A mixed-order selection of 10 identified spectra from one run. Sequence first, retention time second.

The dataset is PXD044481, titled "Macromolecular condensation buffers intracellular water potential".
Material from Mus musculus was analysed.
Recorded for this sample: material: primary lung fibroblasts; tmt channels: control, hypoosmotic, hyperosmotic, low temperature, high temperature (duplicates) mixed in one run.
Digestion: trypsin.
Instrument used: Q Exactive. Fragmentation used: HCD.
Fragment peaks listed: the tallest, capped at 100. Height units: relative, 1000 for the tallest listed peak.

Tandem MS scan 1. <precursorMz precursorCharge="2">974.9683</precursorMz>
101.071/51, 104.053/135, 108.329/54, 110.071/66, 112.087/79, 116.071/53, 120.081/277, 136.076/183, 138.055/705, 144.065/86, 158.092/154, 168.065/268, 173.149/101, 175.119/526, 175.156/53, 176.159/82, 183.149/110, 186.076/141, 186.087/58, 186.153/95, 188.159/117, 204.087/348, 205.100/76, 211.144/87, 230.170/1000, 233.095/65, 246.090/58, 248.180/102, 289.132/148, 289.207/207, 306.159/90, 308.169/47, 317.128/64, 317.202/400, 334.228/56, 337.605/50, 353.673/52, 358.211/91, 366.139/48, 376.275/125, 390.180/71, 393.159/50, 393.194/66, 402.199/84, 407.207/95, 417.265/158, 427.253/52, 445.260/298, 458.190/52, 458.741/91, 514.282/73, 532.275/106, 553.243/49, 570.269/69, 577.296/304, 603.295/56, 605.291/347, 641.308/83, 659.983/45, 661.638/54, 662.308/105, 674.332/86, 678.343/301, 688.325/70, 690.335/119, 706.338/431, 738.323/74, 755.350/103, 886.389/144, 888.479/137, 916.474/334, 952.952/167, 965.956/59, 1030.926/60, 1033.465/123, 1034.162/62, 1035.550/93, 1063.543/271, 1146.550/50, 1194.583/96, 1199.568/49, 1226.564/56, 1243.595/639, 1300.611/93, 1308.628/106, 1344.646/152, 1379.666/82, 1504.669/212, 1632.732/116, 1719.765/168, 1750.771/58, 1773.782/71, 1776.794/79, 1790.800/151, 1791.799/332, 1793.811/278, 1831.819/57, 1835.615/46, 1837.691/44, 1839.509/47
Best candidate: [TMT6plex]-SQC[Carbamidomethyl]TPLFMNAYTMR
Assignment confidence: near certain, 99%
Also possible: none found
Marked peaks: 101.071 imm(Q), 104.053 imm(M), 112.087 imm(R-NH3), 120.081 imm(F), 136.076 imm(Y), 158.092 y1-NH3, 175.119 y1, 183.149 int PL-CO, 186.087 int NA, 205.100 int TM-CO, 211.144 int PL, 230.170 tag ion, 233.095 int TM, 246.090 int MN, 289.132 y2-NH3, 289.207 a1, 306.159 y2, 317.128 int MNA, 317.202 b1, 358.211 int PLF, 390.180 y3-NH3, 393.159 int FMN, 407.207 y3, 417.265 a2, 427.253 b2-H2O, 445.260 b2, 553.243 y4-NH3, 570.269 y4, 577.296 a3, 603.295 int PLFMN, 605.291 b3, 641.308 y5, 674.332 int PLFMNA, 678.343 a4, 688.325 b4-H2O, 706.338 b4, 738.323 y6-NH3, 755.350 y6, 886.389 y7, 888.479 a6, 916.474 b6, 965.956 precursor-H2O²⁺, 1033.465 y8, 1035.550 a7, 1063.543 b7, 1146.550 y9, 1194.583 b8, 1226.564 y10-NH3, 1243.595 y10, 1308.628 b9, 1344.646 y11, 1379.666 b10, 1504.669 y12, 1632.732 y13
Elution time: 123.8 minutes

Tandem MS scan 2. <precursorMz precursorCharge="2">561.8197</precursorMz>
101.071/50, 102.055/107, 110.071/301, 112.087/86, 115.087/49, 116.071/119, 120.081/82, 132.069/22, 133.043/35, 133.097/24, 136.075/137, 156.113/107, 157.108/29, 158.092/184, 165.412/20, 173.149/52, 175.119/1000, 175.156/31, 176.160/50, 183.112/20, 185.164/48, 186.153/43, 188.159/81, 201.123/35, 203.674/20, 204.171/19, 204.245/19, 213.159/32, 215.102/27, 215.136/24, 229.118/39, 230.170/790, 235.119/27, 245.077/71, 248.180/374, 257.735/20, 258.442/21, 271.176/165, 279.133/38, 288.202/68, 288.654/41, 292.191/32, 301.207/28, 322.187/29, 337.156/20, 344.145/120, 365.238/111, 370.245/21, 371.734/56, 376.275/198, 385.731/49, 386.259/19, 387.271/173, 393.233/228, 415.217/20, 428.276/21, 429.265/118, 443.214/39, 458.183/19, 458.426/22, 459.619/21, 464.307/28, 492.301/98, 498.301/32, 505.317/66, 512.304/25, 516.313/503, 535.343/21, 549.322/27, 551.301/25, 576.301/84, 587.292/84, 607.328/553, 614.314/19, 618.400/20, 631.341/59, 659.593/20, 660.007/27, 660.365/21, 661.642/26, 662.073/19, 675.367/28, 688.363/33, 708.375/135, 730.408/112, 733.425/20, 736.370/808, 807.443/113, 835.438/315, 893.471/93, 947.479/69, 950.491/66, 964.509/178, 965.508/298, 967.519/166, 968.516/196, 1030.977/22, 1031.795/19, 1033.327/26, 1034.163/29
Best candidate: [TMT6plex]-YVDEVIR
Assignment confidence: near certain, 99%
Also possible: none found
Marked peaks: 102.055 imm(E), 112.087 imm(R-NH3), 136.075 imm(Y), 157.108 y1-H2O, 158.092 y1-NH3, 175.119 y1, 185.164 int VI-CO, 201.123 int EV-CO, 213.159 int VI, 215.102 int VD, 229.118 int EV, 230.170 tag ion, 245.077 int DE, 271.176 y2-NH3, 288.202 y2, 344.145 int VDE, 365.238 a1, 370.245 y3-NH3, 387.271 y3, 393.233 b1, 443.214 int VDEV, 464.307 a2, 492.301 b2, 498.301 y4-H2O, 516.313 y4, 607.328 b3, 614.314 y5-NH3, 631.341 y5, 708.375 a4, 730.408 y6, 736.370 b4, 807.443 a5, 835.438 b5
Elution time: 81.6 minutes

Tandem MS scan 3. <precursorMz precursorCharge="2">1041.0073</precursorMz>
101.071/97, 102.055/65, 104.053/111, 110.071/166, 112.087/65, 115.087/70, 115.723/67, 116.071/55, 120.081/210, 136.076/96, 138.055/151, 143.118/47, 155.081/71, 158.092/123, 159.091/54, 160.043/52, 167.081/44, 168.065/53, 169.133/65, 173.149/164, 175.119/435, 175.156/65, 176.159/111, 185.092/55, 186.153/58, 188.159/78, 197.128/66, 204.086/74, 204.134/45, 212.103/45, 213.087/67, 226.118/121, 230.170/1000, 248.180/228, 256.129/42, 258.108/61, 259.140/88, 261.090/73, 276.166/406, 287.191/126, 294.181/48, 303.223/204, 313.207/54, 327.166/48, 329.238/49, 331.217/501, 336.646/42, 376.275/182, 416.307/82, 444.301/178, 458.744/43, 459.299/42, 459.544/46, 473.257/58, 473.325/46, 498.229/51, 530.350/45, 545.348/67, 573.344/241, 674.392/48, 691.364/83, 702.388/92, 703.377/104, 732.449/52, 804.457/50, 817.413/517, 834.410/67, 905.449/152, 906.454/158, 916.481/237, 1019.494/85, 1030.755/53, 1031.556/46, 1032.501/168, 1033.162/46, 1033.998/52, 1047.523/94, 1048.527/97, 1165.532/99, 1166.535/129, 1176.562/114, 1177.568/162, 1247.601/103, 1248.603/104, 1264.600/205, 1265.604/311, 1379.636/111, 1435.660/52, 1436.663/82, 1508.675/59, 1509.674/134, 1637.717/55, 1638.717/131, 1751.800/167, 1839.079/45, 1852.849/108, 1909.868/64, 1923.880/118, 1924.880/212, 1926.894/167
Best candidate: [TMT6plex]-TLEEDVMEAMGIQETR
Assignment confidence: near certain, 99%
Also possible: none found
Marked peaks: 101.071 imm(Q), 102.055 imm(E), 104.053 imm(M), 112.087 imm(R-NH3), 158.092 y1-NH3, 175.119 y1, 230.170 tag ion, 259.140 y2-NH3, 276.166 y2, 303.223 a1, 331.217 b1, 416.307 a2, 444.301 b2, 545.348 a3, 573.344 b3, 674.392 a4, 702.388 b4, 703.377 y6, 817.413 b5, 834.410 y7, 905.449 y8, 906.454 y8+i, 916.481 b6, 1032.501 precursor-NH3²⁺, 1047.523 b7, 1048.527 b7+i, 1165.532 y10, 1166.535 y10+i, 1176.562 b8, 1177.568 b8+i, 1247.601 b9, 1248.603 b9+i, 1264.600 y11, 1265.604 y11+i, 1379.636 y12, 1435.660 b11, 1436.663 b11+i, 1508.675 y13, 1637.717 y14
Elution time: 143.8 minutes

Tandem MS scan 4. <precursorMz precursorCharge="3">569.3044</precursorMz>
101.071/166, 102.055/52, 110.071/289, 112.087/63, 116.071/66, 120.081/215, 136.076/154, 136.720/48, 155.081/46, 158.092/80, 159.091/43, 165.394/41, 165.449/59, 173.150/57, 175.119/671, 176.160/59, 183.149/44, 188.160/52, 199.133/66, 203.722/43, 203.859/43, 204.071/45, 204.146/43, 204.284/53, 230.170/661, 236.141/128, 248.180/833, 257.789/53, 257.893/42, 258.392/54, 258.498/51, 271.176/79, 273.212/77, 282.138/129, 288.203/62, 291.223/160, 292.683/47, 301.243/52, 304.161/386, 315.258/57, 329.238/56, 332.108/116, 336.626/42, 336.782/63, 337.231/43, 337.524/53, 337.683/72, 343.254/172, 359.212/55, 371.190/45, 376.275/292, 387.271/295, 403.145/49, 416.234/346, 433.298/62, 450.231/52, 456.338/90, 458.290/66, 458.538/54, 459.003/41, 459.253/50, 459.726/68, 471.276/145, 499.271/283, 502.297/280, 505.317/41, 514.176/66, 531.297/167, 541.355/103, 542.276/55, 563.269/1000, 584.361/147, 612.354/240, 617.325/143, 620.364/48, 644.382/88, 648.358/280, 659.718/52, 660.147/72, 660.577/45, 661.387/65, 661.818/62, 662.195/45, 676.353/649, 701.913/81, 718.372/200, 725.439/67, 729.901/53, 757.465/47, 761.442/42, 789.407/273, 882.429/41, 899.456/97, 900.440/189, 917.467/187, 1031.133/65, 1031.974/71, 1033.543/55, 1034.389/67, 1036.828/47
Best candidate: [TMT6plex]-EGM[Oxidation]LLQATDDVLR
Assignment confidence: near certain, 99%
Also possible: none found
Marked peaks: 101.071 imm(Q), 102.055 imm(E), 112.087 imm(R-NH3), 158.092 y1-NH3, 175.119 y1, 230.170 tag ion, 271.176 y2-NH3, 288.203 y2, 332.108 int TDD, 359.212 b1, 387.271 y3, 403.145 int ATDD, 416.234 b2, 450.231 y8-H2O²⁺, 499.271 b3-CH4SO, 502.297 y4, 563.269 b3, 612.354 b4-CH4SO, 617.325 y5, 648.358 a4, 676.353 b4, 718.372 y6, 725.439 b5-CH4SO, 789.407 y7, 899.456 y8-H2O, 900.440 y8-NH3, 917.467 y8
Elution time: 114.5 minutes

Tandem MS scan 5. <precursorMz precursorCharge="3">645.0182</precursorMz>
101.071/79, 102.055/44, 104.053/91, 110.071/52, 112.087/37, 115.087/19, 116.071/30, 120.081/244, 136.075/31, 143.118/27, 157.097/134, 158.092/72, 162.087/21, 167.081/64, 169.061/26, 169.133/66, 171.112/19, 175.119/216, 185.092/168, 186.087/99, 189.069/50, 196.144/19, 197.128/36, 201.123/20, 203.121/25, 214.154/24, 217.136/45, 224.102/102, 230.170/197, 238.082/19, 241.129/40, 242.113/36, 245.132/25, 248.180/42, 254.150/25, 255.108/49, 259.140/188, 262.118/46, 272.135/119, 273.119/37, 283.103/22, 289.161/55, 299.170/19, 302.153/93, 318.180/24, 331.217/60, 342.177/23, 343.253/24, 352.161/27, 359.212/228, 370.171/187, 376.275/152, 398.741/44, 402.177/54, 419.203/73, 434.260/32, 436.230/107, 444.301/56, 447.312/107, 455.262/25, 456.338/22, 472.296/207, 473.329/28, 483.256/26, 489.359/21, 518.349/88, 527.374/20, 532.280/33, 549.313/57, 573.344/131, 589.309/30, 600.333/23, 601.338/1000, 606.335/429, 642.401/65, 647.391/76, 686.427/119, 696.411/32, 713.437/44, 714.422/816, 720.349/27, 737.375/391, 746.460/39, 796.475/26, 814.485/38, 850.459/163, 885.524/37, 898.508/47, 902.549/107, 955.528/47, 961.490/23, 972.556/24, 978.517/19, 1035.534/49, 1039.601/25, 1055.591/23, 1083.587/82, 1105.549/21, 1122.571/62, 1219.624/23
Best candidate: [TMT6plex]-EIELPSGQLMGLFNR
Assignment confidence: near certain, 99%
Also possible: none found
Marked peaks: 101.071 imm(Q), 102.055 imm(E), 104.053 imm(M), 112.087 imm(R-NH3), 120.081 imm(F), 143.118 int GL-CO, 157.097 int PS-CO, 158.092 y1-NH3, 167.081 int PS-H2O, 171.112 int GL, 175.119 y1, 185.092 int PS, 186.087 int GQ, 189.069 int MG, 217.136 int LM-CO, 224.102 int PSG-H2O, 230.170 tag ion, 242.113 int PSG, 245.132 int LM, 255.108 int SGQ-H2O, 262.118 int FN, 272.135 y2-NH3, 273.119 int SGQ, 289.161 y2, 299.170 int GQL, 302.153 int LMG, 318.180 int GLF, 331.217 a1, 359.212 b1, 370.171 int PSGQ, 419.203 y3-NH3, 436.230 y3, 444.301 a2, 472.296 b2, 483.256 int PSGQL, 549.313 y4, 573.344 a3, 589.309 y5-NH3, 601.338 b3, 606.335 y5, 686.427 a4, 696.411 b4-H2O, 714.422 b4, 720.349 y6-NH3, 737.375 y6, 850.459 y7, 898.508 b6, 955.528 b7, 961.490 y8-NH3, 978.517 y8, 1035.534 y9, 1055.591 a8, 1083.587 b8, 1105.549 y10-NH3, 1122.571 y10, 1219.624 y11
Elution time: 143.9 minutes

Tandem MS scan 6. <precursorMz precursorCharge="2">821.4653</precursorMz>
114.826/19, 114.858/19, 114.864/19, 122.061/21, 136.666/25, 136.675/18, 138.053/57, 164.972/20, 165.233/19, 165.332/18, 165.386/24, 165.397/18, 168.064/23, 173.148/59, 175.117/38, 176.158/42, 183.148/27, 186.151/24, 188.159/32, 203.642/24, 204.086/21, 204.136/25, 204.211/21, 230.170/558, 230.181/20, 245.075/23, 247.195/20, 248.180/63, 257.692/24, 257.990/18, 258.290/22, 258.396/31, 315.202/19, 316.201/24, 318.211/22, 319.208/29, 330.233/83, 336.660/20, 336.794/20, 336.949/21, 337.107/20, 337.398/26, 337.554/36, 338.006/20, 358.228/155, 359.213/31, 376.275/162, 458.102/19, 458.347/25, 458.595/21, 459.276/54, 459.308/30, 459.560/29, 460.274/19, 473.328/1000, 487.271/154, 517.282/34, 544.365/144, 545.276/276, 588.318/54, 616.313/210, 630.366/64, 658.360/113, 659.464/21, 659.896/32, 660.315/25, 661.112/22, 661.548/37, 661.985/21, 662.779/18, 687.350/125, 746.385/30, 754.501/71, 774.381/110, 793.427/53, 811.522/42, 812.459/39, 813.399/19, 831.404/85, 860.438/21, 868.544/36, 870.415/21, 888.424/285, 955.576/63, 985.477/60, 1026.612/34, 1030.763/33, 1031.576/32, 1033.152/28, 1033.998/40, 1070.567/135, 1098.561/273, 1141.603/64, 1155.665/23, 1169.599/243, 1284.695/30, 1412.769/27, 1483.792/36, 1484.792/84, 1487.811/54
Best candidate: [TMT6plex]-QEEASGGPLAPK[TMT6plex]
Assignment confidence: near certain, 99%
Also possible: none found
Marked peaks: 230.170 tag ion, 330.233 a1, 358.228 b1, 376.275 y1, 459.276 a2, 473.328 y2, 487.271 b2, 544.365 y3, 588.318 a3, 616.313 b3, 687.350 b4, 746.385 a5, 754.501 y5, 774.381 b5, 811.522 y6, 812.459 precursor-H2O²⁺, 813.399 b6-H2O, 831.404 b6, 868.544 y7, 870.415 b7-H2O, 888.424 b7, 955.576 y8, 985.477 b8, 1026.612 y9, 1070.567 a9, 1098.561 b9, 1141.603 a10, 1155.665 y10, 1169.599 b10, 1284.695 y11
Elution time: 68.8 minutes

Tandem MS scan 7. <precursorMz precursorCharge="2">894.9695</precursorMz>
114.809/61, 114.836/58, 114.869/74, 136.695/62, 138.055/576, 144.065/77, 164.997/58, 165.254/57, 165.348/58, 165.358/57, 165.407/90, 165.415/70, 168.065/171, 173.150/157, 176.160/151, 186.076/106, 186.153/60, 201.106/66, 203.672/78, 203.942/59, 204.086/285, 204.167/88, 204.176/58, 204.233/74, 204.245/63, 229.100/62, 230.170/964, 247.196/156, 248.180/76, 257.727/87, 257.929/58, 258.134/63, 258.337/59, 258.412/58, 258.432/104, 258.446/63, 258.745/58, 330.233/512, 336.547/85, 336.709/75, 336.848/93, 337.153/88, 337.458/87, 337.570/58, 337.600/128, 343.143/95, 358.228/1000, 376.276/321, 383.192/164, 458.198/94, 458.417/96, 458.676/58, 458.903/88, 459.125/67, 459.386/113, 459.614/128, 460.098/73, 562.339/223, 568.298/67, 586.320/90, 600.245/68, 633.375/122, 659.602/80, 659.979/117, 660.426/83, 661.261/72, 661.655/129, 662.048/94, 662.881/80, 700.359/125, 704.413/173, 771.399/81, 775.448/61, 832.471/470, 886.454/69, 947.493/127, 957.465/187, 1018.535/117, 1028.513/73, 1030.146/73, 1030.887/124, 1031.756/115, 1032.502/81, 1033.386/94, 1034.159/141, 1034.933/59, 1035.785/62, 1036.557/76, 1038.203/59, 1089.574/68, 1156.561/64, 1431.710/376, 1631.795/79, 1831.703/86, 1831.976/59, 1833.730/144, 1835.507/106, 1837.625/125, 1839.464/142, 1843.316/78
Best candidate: [TMT6plex]-QPMNAADGAAAGEK[TMT6plex]
Assignment confidence: near certain, 99%
Also possible: none found
Marked peaks: 230.170 tag ion, 330.233 a1, 343.143 int PMN, 358.228 b1, 376.276 y1, 562.339 y3, 586.320 b3, 600.245 int PMNAAD, 633.375 y4, 700.359 b4, 704.413 y5, 771.399 b5, 775.448 y6, 832.471 y7, 886.454 precursor-NH3²⁺, 947.493 y8, 957.465 b7, 1018.535 y9, 1089.574 y10, 1156.561 b10, 1431.710 y13
Elution time: 62.6 minutes

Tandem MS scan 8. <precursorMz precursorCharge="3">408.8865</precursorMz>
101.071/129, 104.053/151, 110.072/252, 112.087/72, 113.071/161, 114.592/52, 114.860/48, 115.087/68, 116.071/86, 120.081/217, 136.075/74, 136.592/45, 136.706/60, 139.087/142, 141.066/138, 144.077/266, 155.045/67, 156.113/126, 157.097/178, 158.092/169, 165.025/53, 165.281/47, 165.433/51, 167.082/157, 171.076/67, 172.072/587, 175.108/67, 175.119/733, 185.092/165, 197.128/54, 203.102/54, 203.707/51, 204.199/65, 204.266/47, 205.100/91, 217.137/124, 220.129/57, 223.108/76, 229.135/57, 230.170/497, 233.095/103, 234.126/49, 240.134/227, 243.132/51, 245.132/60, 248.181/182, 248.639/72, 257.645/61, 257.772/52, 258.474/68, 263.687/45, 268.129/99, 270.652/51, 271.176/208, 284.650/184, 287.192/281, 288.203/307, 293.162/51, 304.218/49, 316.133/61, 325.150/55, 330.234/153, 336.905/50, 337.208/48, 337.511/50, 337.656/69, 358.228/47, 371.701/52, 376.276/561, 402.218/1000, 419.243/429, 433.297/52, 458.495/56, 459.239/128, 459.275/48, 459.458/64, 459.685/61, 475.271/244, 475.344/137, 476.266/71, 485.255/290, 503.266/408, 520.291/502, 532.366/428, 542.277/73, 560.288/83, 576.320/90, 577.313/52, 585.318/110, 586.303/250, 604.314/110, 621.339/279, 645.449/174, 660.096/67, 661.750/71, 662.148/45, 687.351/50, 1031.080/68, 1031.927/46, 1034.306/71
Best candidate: [TMT6plex]-GDTTTTMLR
Assignment confidence: near certain, 99%
Also possible: none found
Marked peaks: 104.053 imm(M), 112.087 imm(R-NH3), 158.092 y1-NH3, 175.119 y1, 230.170 tag ion, 271.176 y2-NH3, 287.192 b1, 288.203 y2, 402.218 b2, 419.243 y3, 475.271 a3, 485.255 b3-H2O, 503.266 b3, 520.291 y4, 576.320 a4, 586.303 b4-H2O, 604.314 b4, 621.339 y5, 687.351 b5-H2O
Elution time: 58.5 minutes

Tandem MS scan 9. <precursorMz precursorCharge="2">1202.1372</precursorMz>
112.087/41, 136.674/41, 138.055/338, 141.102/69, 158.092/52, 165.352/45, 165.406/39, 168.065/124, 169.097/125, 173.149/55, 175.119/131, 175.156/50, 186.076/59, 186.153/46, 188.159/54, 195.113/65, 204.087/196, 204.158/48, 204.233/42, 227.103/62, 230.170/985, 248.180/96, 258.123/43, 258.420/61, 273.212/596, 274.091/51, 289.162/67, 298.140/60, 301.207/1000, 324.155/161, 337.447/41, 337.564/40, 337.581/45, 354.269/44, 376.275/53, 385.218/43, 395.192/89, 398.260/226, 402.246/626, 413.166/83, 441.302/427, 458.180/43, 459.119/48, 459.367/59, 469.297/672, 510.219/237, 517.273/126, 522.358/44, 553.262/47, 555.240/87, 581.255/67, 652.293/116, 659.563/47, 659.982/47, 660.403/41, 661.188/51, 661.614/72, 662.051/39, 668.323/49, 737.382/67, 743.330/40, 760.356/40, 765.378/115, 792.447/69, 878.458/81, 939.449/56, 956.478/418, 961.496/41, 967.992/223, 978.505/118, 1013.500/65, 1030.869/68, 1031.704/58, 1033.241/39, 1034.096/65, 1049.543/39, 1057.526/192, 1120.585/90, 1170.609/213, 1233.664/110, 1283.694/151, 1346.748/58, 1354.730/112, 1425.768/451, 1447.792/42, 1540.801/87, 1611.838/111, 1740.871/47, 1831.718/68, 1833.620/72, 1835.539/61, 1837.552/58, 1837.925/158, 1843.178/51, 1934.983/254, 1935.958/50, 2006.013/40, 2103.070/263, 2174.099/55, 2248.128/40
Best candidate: [TMT6plex]-APAPPEADAALLTPVNEDLGGR
Assignment confidence: near certain, 99%
Also possible: none found
Marked peaks: 112.087 imm(R-NH3), 141.102 int PA-CO, 158.092 y1-NH3, 169.097 int PA, 175.119 y1, 195.113 int PP, 227.103 int PE, 230.170 tag ion, 273.212 a1, 289.162 y3, 298.140 int PEA, 301.207 b1, 324.155 int PPE, 385.218 y4-NH3, 395.192 int APPE, 398.260 b2, 402.246 y4, 413.166 int PEAD, 441.302 a3, 469.297 b3, 510.219 int PPEAD, 517.273 y5, 555.240 int PVNED, 581.255 int PPEADA, 668.323 int PVNEDL, 743.330 y7-NH3, 760.356 y7, 792.447 b6, 939.449 y9-NH3, 956.478 y9, 967.992 y19²⁺, 978.505 b8, 1049.543 b9, 1057.526 y10, 1120.585 b10, 1170.609 y11, 1233.664 b11, 1283.694 y12, 1346.748 b12, 1354.730 y13, 1425.768 y14, 1447.792 b13, 1540.801 y15, 1611.838 y16, 1740.871 y17, 1837.925 y18, 1934.983 y19, 2006.013 y20, 2103.070 y21
Elution time: 125.5 minutes

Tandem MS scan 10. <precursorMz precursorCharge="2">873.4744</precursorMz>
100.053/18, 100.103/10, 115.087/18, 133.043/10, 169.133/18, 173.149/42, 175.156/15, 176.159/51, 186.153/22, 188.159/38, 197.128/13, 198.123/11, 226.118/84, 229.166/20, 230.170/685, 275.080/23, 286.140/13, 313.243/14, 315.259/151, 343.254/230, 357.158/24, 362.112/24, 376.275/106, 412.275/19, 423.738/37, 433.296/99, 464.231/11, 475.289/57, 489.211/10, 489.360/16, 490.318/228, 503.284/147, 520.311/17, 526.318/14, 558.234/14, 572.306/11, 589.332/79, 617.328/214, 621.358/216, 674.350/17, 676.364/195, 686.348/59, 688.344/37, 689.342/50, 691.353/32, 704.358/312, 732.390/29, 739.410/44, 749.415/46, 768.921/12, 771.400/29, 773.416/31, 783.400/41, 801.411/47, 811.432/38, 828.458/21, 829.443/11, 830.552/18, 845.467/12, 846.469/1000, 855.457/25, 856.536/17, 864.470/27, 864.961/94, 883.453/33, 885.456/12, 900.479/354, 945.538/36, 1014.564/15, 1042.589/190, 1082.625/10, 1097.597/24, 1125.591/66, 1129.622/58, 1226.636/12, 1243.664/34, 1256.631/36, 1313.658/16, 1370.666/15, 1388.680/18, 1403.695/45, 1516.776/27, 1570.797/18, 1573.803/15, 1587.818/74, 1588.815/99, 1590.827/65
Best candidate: [TMT6plex]-LC[Carbamidomethyl]NSPVPQMGGK[TMT6plex]
Assignment confidence: near certain, 99%
Also possible: none found
Marked peaks: 133.043 imm(C(cam)), 169.133 int PV-CO, 197.128 int PV, 198.123 int PQ-CO, 226.118 int PQ, 230.170 tag ion, 275.080 int C[Carbamidomethyl]N, 315.259 a1, 343.254 b1, 357.158 int PQM, 362.112 int C[Carbamidomethyl]NS, 376.275 y1, 423.738 y6²⁺, 433.296 y2, 475.289 a2, 490.318 y3, 503.284 b2, 589.332 a3, 617.328 b3, 621.358 y4, 676.364 a4, 686.348 b4-H2O, 704.358 b4, 732.390 y5-NH3, 749.415 y5, 773.416 a5, 783.400 b5-H2O, 801.411 b5, 829.443 y6-NH3, 846.469 y6, 864.470 precursor-H2O²⁺, 864.961 precursor-NH3²⁺, 883.453 b6-NH3, 900.479 b6, 945.538 y7, 1042.589 y8, 1097.597 a8, 1125.591 b8, 1129.622 y9, 1226.636 y10-NH3, 1243.664 y10, 1256.631 b9, 1313.658 b10, 1370.666 b11, 1403.695 y11
Elution time: 91.7 minutes